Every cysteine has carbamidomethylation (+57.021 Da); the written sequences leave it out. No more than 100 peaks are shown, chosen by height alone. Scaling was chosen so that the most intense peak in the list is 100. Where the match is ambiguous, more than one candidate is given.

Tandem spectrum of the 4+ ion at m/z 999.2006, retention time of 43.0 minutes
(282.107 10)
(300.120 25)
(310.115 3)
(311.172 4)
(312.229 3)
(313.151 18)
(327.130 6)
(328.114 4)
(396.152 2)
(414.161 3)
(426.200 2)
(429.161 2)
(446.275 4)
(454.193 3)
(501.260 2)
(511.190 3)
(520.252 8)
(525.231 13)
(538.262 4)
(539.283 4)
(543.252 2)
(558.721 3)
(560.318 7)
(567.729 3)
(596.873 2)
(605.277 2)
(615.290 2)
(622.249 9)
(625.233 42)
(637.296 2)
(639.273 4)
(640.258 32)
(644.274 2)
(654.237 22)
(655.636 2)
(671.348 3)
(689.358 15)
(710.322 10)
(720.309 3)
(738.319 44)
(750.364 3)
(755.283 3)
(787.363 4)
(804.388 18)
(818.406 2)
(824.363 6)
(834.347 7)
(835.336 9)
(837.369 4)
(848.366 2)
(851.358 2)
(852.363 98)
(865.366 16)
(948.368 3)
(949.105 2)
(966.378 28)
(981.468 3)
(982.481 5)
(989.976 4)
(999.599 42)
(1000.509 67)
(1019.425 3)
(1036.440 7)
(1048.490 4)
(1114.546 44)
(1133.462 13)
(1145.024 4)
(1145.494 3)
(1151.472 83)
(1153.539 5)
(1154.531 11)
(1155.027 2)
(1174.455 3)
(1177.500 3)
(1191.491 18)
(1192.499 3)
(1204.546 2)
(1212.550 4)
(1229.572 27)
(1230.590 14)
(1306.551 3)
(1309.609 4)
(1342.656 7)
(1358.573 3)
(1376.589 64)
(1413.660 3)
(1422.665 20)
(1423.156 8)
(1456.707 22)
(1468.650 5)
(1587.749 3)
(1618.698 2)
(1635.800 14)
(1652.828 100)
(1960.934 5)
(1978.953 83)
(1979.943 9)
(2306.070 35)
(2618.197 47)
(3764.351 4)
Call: HGN(deam)GGSNINPSDPGAPNTPDDPNDPVNIDNPVDENGNKK - probable, 95%
PTMs: deamidation on N3
Theoretical neutral mass: 3992.7645 Da
Residues whose order the peaks leave open: H1-N3, G4-S6, P10-S11, P13-A15, P16-T18, P19-D21, P22-D24, P25-V26, N30-V32, G36-K39
Identified fragments: 446.28 [y_4], 560.32 [y_5], 689.36 [y_6], 804.39 [y_7], 1114.55 [y_10], 1229.57 [y_11], 615.29 [y_11++], 1342.66 [y_12], 1456.71 [y_13], 1652.83 [y_15], 1978.95 [y_18], 989.98 [y_18++], 2306.07 [y_21], 1153.54 [y_21++], 2618.20 [y_24], 1309.61 [y_24++], 310.12 [b_3], 511.19 [b_6], 625.23 [b_7], 738.32 [b_8], 852.36 [b_9], 1036.44 [b_11], 1151.47 [b_12], 1376.59 [b_15], 671.35 [y_6-H2O], 787.36 [y_7-NH3], 1212.55 [y_11-NH3], 1635.80 [y_15-NH3], 818.41 [y_15-NH3++], 1960.93 [y_18-H2O], 981.47 [y_18-NH3++], 1145.02 [y_21-NH3++], 1413.66 [y_27-NH3++], 720.31 [b_8-H2O], 834.35 [b_9-H2O], 835.34 [b_9-NH3], 1019.43 [b_11-NH3], 1133.46 [b_12-H2O], 567.73 [b_12-NH3++], 644.27 [b_14-H2O++], 1358.57 [b_15-H2O], 710.32 [a_8], 824.36 [a_9], 282.11 [PSD-H2O internal], 300.12 [PSD internal], 311.17 [PVN internal], 313.15 [PNT internal], 327.13 [DPN internal], 328.11 [PDD internal], 414.16 [NPSD internal], 426.20 [NDPV internal], 429.16 [TPDD internal], 454.19 [PSDPG internal], 525.23 [PNTPD internal], 538.26 [PGAPNT internal], 539.28 [PVNID internal], 637.30 [PNDPVN internal], 640.26 [PNTPDD internal], 654.24 [PDDPND internal], 1979.94 [y_18 isotope]

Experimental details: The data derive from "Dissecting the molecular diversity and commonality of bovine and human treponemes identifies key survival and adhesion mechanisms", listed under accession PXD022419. Experimental condition: organism: Treponema phagedenis; material: cell pellet. The proteins underwent trypsin digestion. Spectra from Q Exactive.